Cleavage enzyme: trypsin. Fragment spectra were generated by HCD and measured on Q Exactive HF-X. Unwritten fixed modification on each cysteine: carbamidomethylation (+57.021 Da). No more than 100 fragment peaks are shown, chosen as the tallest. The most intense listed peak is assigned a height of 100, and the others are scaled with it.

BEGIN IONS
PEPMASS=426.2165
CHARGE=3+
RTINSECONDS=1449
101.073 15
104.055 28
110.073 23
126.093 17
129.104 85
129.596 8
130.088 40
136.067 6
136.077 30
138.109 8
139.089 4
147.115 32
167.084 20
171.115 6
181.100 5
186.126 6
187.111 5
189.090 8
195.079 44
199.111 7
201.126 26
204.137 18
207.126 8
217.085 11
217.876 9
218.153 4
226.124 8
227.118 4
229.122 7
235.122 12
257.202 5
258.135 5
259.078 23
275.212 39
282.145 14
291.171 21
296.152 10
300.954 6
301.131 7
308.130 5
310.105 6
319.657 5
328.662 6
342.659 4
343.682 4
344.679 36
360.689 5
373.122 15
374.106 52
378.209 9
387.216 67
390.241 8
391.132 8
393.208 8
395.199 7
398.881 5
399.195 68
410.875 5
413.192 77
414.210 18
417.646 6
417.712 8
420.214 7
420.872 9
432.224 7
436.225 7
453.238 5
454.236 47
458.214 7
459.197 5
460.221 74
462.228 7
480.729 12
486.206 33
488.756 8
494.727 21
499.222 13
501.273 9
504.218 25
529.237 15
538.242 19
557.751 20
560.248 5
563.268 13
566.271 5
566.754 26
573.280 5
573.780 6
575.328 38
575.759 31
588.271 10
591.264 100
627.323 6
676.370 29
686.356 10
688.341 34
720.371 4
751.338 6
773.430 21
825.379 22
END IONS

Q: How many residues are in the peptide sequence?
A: It has 11 residues.

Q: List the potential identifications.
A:
1. QM(ox)DLPTGQDKK (99%)

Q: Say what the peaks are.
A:
m/z 101.073: a1
m/z 104.055: imm. M
m/z 129.104: y1-H2O
m/z 129.596: y2-NH3^2
m/z 130.088: y1-NH3
m/z 138.109: y2^2
m/z 147.115: y1
m/z 187.111: y3-NH3^2
m/z 257.202: y2-H2O
m/z 259.078: b2-NH3
m/z 275.212: y2
m/z 373.122: b3-H2O
m/z 374.106: b3-NH3
m/z 378.209: y7-H2O^2
m/z 387.216: y7^2
m/z 390.241: y3
m/z 391.132: b3
m/z 420.214: parent-H2O^3
m/z 486.206: b4-H2O
m/z 499.222: internal PTGQD
m/z 501.273: y9^2
m/z 504.218: b4
m/z 575.328: y5
m/z 676.370: y6
m/z 773.430: y7
Another precursor seems to contribute: SRSEMPHYSGK, charge 3, m/z 426.87; its peaks: y2 204.137, y3 291.171, y4 454.236, b4 460.221, b5 591.264, b7 825.379